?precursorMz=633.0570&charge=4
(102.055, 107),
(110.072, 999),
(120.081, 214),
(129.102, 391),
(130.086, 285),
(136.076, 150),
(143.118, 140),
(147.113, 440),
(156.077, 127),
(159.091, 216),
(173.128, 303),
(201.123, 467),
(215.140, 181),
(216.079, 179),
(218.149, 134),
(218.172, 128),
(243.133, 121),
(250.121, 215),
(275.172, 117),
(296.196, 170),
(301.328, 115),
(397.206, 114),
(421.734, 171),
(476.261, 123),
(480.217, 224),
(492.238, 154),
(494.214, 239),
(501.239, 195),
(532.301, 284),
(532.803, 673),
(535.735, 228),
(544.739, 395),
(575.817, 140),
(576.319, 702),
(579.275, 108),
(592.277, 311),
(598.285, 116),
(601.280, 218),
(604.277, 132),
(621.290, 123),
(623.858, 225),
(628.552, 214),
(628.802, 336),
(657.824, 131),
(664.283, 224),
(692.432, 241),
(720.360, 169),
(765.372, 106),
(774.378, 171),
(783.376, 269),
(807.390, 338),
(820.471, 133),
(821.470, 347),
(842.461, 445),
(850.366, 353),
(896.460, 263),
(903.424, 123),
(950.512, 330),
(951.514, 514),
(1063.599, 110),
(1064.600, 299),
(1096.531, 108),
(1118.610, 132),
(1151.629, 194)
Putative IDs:
1) RCEAFGWHTIIVDGHSVEELCK | 0.99
Formula: C111H169N31O33S2
Matched intensity: 42%
Cleavages seen: 12 of 21
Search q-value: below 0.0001
From protein: Transketolase (Tkt, P40142)
Residues: 205-226
Organism: Mus musculus
Measured neutral mass: 2528.199 Da
Order not shown by the fragments: R1-G6, V12-D13, G14-H15, E18-L20
Interpreted peaks:
(102.055, 107) immonium E,
(110.072, 999) immonium H,
(120.081, 214) immonium F,
(129.102, 391) y1-H2O,
(130.086, 285) y1-NH3,
(136.076, 150) unknown,
(143.118, 140) unknown,
(147.113, 440) y1,
(156.077, 127) unknown,
(159.091, 216) immonium W,
(173.128, 303) unknown,
(201.123, 467) unknown,
(215.140, 181) unknown,
(216.079, 179) unknown,
(218.149, 134) unknown,
(218.172, 128) unknown,
(243.133, 121) unknown,
(250.121, 215) y2,
(275.172, 117) unknown,
(296.196, 170) unknown,
(301.328, 115) unknown,
(397.206, 114) unknown,
(421.734, 171) unknown,
(476.261, 123) unknown,
(480.217, 224) unknown,
(492.238, 154) y9-H2O++,
(494.214, 239) b8++,
(501.239, 195) y9++,
(532.301, 284) unknown,
(532.803, 673) unknown,
(535.735, 228) b9-H2O++,
(544.739, 395) b9++,
(575.817, 140) unknown,
(576.319, 702) unknown,
(579.275, 108) unknown,
(592.277, 311) b10-H2O++,
(598.285, 116) unknown,
(601.280, 218) b10++,
(604.277, 132) unknown,
(621.290, 123) y5,
(623.858, 225) unknown,
(628.552, 214) p-H2O++++,
(628.802, 336) p-NH3++++,
(657.824, 131) b11++,
(664.283, 224) b6,
(692.432, 241) unknown,
(720.360, 169) y6,
(765.372, 106) unknown,
(774.378, 171) unknown,
(783.376, 269) unknown,
(807.390, 338) y7,
(820.471, 133) unknown,
(821.470, 347) unknown,
(842.461, 445) unknown,
(850.366, 353) b7,
(896.460, 263) unknown,
(903.424, 123) unknown,
(950.512, 330) unknown,
(951.514, 514) unknown,
(1063.599, 110) unknown,
(1064.600, 299) unknown,
(1096.531, 108) unknown,
(1118.610, 132) unknown,
(1151.629, 194) unknown

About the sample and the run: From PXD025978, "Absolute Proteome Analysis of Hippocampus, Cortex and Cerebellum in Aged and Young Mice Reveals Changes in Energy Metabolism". Species sampled: Mus musculus. Recorded for this sample: strain: C57BL/10J; extract: SDS lysate, MED FASP LysC and trypsin digest. Digestion: trypsin. Note that the data were acquired on Q Exactive HF with HCD fragmentation.